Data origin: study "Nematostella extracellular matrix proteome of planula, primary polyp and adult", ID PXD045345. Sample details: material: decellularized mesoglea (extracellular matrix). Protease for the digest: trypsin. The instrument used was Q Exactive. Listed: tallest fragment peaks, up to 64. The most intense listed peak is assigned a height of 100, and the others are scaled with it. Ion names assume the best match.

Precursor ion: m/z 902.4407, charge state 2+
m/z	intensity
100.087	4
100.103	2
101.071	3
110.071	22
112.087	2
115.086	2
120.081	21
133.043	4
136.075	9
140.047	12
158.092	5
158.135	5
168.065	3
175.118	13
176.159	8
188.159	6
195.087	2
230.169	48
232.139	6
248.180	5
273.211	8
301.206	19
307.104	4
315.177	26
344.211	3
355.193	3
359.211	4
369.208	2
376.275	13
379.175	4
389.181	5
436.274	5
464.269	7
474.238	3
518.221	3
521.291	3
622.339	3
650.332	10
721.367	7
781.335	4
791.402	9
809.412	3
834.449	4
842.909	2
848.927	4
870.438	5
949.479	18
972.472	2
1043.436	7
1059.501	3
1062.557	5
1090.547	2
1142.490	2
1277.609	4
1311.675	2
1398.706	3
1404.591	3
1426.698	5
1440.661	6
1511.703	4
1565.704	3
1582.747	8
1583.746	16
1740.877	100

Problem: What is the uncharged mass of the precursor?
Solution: 1802.867 Da [(m/z − 1.00728) × 2].

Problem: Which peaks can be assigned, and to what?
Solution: 175.118 is y1, 232.139 is y2, 379.175 is y3, 301.206 is b1, 464.269 is b2, 521.291 is b3, 650.332 is b4, 721.367 is b5, 834.449 is b6, 949.479 is b7, 1062.557 is b8, 158.092 is y1-NH3, 315.177 is y3-CH4SO, 791.402 is y7-CH4SO, 1090.547 is y10-CH4SO, 273.211 is a1, 436.274 is a2, 622.339 is a4, 870.438 is precursor-CH4SO^2+, 112.087 is imm R-NH3, 120.081 is imm F, 136.075 is imm Y, 230.169 is intact tag

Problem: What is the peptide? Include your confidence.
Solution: (tmt)-AYGEAIDIFTDM(ox)GR
Probability correct: 99%